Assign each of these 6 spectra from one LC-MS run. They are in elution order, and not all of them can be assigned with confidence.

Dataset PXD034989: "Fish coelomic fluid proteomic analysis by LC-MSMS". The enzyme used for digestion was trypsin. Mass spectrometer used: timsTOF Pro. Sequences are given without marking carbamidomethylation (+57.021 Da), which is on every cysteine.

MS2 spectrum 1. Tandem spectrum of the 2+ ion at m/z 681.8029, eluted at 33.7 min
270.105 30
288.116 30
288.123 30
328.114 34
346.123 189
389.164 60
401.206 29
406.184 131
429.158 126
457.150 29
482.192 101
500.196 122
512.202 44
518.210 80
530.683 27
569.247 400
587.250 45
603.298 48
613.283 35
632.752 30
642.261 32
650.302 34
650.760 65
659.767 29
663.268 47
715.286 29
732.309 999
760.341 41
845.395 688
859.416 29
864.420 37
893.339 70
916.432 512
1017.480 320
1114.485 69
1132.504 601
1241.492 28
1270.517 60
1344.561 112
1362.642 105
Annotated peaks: 406.184 -> y3 | 569.247 -> y4 | 732.309 -> y5 | 845.395 -> y6 | 916.432 -> y7 | 1017.480 -> y8 | 1132.504 -> y9 | 346.123 -> b3 | 518.210 -> b5 | 389.164 -> y3-NH3 | 715.286 -> y5-NH3 | 1114.485 -> y9-H2O | 328.114 -> b3-H2O | 429.158 -> b4-H2O | 500.196 -> b5-H2O | 613.283 -> b6-H2O | 270.105 -> int. DTA-H2O | 288.116 -> int. DTA
Peptide: TEDTALYYCAR
Assignment confidence: about even
Also possible: TEDTAIYYCAR (about even)

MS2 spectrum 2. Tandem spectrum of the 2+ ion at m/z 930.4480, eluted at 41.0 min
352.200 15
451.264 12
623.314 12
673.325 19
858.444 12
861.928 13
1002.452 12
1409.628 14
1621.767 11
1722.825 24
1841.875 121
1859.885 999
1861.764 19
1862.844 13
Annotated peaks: 673.325 -> y6 | 858.444 -> y8 | 1409.628 -> y13 | 1621.767 -> y15 | 1722.825 -> y16 | 861.928 -> y16^2 | 352.200 -> b3 | 451.264 -> b4 | 623.314 -> b6 | 1002.452 -> b9 | 1859.885 -> precursor
Peptide: HTIVGDYTDGKGPDWAK
Assignment confidence: highly likely
Modifications: none
Elemental formula: C83H122N22O27
Matched intensity: 88%

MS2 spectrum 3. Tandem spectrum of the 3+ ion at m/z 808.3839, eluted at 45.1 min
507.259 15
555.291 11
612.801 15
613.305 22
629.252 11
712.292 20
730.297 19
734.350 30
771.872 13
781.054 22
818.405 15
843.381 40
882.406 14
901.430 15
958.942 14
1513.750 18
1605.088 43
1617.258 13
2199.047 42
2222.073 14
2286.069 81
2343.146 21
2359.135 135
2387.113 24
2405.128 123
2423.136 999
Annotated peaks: 507.259 -> y4 | 882.406 -> y7 | 555.291 -> y9^2 | 612.801 -> y10^2 | 734.350 -> y12^2 | 2199.047 -> y19 | 2286.069 -> y20 | 629.252 -> b6 | 730.297 -> b7 | 843.381 -> b8 | 901.430 -> b16^2 | 958.942 -> b17^2 | 818.405 -> y7-CH4SO | 2222.073 -> y20-CH4SO | 712.292 -> b7-H2O | 2423.136 -> precursor | 613.305 -> y10^2+i
Peptide: HSSSTETIIQDDKVM[+15.9949]LDCTVK
Assignment confidence: almost certain
Modifications: oxidation on M15
Elemental formula: C99H167N27O39S2
Matched intensity: 77%

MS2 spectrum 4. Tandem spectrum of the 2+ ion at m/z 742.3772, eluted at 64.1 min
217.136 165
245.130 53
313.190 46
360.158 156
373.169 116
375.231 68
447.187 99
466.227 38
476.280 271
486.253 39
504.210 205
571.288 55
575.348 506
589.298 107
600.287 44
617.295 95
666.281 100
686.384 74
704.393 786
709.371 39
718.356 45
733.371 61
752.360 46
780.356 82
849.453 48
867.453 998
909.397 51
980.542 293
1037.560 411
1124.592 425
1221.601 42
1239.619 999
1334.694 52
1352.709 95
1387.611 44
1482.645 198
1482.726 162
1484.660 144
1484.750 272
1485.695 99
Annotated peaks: 375.231 -> y3 | 476.280 -> y4 | 575.348 -> y5 | 704.393 -> y6 | 867.453 -> y7 | 980.542 -> y8 | 1037.560 -> y9 | 1124.592 -> y10 | 1239.619 -> y11 | 1352.709 -> y12 | 245.130 -> b2 | 360.158 -> b3 | 447.187 -> b4 | 504.210 -> b5 | 617.295 -> b6 | 780.356 -> b7 | 909.397 -> b8 | 686.384 -> y6-H2O | 849.453 -> y7-H2O | 1221.601 -> y11-H2O | 1334.694 -> y12-H2O | 217.136 -> a2 | 589.298 -> a6 | 752.360 -> a7 | 733.371 -> precursor-H2O^2 | 373.169 -> int. IDSG
Peptide: MIDSGLYEVTISR
Assignment confidence: almost certain
Modifications: none
Elemental formula: C64H106N16O22S
Matched intensity: 83%

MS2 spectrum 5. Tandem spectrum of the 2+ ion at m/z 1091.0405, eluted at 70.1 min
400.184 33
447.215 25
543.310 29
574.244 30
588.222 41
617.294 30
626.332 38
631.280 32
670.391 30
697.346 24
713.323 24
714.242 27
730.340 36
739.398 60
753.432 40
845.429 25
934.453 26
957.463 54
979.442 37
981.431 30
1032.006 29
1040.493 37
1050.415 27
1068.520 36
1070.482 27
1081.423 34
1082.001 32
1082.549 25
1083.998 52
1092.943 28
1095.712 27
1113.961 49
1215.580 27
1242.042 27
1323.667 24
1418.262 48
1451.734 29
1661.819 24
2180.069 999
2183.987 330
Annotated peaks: 739.398 -> y6 | 1323.667 -> y11 | 1451.734 -> y12 | 574.244 -> b5 | 631.280 -> b6 | 730.340 -> b7 | 957.463 -> b9 | 1068.520 -> b10-H2O
Peptide: ALMEEGVQVEQVENTYITK
Assignment confidence: highly likely
Modifications: none
Elemental formula: C94H153N23O34S
Matched intensity: 12%

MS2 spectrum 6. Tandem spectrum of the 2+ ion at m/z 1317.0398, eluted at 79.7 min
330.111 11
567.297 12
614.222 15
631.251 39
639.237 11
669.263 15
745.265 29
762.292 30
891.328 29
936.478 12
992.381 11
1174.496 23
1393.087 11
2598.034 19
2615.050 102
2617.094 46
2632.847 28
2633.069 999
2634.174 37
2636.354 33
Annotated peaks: 936.478 -> y7 | 631.251 -> b6 | 762.292 -> b7 | 891.328 -> b8 | 992.381 -> b9 | 614.222 -> b6-NH3 | 745.265 -> b7-NH3 | 1174.496 -> b11-H2O | 2633.069 -> precursor
Peptide: DCIGNAMETTVCDDDQELDYLR
Assignment confidence: about even